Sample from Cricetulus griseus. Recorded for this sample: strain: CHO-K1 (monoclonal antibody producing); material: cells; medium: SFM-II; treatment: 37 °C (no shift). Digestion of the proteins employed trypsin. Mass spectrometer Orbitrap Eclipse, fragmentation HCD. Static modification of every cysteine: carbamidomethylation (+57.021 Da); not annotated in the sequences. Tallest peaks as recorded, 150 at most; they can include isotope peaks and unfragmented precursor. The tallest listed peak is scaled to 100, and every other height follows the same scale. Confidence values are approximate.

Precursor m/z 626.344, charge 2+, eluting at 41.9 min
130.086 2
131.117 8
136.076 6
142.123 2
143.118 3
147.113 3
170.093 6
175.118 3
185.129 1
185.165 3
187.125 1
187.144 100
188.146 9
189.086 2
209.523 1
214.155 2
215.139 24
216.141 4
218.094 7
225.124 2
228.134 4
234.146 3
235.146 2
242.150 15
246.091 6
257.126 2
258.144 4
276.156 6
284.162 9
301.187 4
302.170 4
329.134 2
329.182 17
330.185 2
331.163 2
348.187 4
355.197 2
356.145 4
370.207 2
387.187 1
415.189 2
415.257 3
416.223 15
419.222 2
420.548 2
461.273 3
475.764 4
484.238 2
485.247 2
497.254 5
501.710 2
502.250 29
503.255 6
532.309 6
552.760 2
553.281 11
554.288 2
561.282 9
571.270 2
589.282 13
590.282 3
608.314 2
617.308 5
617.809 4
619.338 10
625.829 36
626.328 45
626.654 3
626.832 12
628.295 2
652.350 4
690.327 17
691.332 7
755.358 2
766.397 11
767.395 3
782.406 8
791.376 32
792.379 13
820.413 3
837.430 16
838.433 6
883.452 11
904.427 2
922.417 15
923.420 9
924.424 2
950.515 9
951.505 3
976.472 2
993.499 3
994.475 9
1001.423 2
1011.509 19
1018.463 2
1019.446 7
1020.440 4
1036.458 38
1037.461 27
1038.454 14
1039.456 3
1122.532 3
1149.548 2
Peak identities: 175.118 [y1], 416.223 [y4], 553.281 [y5], 652.350 [y6], 766.397 [y7], 837.430 [y8], 419.222 [y8++], 950.515 [y9], 475.764 [y9++], 532.309 [y10++], 189.086 [b2], 302.170 [b3], 415.257 [b4], 820.413 [y8-NH3], 284.162 [b3-H2O], 554.288 [y5 M+1], 767.395 [y7 M+1], 838.433 [y8 M+1]
Interpretation: TSIIANVHPGSR, probability 99%
Modifications: none
Elemental formula: C53H90N18O17
Share of listed intensity explained: 14%
Bonds covered: 8 of 11
Residues whose order the peaks leave open: T1-S2, P9-S11
Probably co-isolated: TLNMTTSPEEK, charge 2, m/z 625.80; its peaks: 147.113 [y1], 215.139 [b2], 276.156 [y2], 329.182 [b3], 502.250 [y4], 589.282 [y5], 690.327 [y6], 791.376 [y7], 922.417 [y8], 1036.458 [y9], 1149.548 [y10]